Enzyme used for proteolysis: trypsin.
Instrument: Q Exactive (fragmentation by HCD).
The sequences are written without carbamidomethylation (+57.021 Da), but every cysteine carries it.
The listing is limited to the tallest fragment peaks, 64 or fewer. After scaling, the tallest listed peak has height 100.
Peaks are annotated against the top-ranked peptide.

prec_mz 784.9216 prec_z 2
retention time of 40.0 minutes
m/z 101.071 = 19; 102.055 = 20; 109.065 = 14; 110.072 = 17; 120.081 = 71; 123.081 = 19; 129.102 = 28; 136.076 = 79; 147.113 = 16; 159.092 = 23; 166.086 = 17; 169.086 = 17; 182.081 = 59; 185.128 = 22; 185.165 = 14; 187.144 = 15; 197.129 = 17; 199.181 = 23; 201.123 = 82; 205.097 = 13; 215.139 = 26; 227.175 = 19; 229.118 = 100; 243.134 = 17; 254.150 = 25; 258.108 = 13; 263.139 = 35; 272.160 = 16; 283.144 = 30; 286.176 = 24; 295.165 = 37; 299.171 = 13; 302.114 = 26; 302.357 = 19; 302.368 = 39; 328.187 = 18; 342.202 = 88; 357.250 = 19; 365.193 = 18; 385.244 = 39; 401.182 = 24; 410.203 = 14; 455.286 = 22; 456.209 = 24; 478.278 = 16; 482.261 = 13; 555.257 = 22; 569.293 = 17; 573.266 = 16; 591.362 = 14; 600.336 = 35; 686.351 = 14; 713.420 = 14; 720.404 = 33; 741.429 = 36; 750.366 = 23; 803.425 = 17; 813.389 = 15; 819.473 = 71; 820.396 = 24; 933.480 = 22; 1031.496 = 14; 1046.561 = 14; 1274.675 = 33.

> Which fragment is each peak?
229.118 (b2) | 342.202 (b3) | 201.123 (a2) | 136.076 (Imm-Y) | 819.473 (b8) | 182.081 (y1) | 295.165 (y2) | 1274.675 (b12) | 720.404 (b7) | 456.209 (int(PTQE)) | 750.366 (y6) | 455.286 (b4) | 102.055 (Imm-E) | 101.071 (Imm-Q) | 365.193 (int(AGHV)) | 569.293 (int(PTQEL)) | 110.072 (Imm-H)

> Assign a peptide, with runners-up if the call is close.
DILIAGHVPTQELY, very high

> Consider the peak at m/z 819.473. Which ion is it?
m/z 819.473 = b8; the first 8 residues (DILIAGHV), charge 1+.

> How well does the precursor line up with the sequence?
Calculated m/z 784.9196 implies an error of +2.6 ppm.

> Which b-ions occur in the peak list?
b2, b3, b4, b7, b8 and b12.

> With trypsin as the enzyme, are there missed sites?
Missed sites: 0.